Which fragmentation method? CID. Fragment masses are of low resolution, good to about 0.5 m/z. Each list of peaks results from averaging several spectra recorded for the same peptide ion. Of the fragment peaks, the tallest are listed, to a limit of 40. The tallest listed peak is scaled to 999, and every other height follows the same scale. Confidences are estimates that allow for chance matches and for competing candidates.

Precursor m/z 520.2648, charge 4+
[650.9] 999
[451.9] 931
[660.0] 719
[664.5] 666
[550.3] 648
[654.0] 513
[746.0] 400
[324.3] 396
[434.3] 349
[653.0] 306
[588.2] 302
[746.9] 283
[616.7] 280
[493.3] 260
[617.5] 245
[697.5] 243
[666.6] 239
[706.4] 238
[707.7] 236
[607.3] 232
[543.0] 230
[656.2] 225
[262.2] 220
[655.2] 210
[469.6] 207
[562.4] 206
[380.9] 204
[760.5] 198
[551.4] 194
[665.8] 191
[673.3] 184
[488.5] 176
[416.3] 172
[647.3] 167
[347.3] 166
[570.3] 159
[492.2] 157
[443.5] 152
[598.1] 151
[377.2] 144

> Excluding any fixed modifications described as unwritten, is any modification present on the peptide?
Yes. Modification list: oxidation on M10.

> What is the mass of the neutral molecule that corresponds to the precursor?
M = (m/z − 1.00728) × 4 = 2077.030 Da.

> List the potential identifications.
IHAEVPLSEM[Oxidation]FGYATQLR (confidence 99%)

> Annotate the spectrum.
324.3 (b6++), 380.9 (b7++), 416.3 (y3+), 550.3 (b5+), 551.4 (b5+ isotope), 562.4 (b10++), 570.3 (y5-H2O+), 588.2 (y5+), 616.7 (y10++), 647.3 (b6+), 660.0 (y11++), 664.5 (b12++), 746.0 (b13++), 760.5 (b7+)

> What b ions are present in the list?
b5, b6, b7, b10, b12 and b13.

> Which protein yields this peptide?
Elongation factor G (fusA, P0A6M8), residues 654 to 671.

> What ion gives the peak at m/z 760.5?
At m/z 760.5 the ion is b7+, which denotes the first 7 residues (IHAEVPL), charge 1+.